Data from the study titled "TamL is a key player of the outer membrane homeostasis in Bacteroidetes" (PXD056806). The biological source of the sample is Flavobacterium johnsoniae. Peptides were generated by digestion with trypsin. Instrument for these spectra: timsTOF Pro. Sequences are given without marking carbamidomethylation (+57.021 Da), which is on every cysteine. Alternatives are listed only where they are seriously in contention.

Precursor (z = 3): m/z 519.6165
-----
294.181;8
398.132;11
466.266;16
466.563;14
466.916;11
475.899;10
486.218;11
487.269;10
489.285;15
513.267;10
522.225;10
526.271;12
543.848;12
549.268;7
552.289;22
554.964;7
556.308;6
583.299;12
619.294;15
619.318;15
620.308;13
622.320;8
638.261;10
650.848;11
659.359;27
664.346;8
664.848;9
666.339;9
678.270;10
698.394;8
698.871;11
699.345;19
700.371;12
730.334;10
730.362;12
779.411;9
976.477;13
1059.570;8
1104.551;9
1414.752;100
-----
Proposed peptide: AAPTLKDLQDELSR 0.90
Share of listed intensity explained: 40%; Backbone bonds with an ion: 4 of 13; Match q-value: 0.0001; Organism: Flavobacterium johnsoniae
Annotated peaks:
y12 1414.752
y11 2+ 659.359
y9 2+ 552.289
y5 619.294
b11-NH3 2+ 583.299
int(LQDE) 486.218
y11-NH3 2+ 650.848
y12-H2O 2+ 698.871
y6-NH3 730.334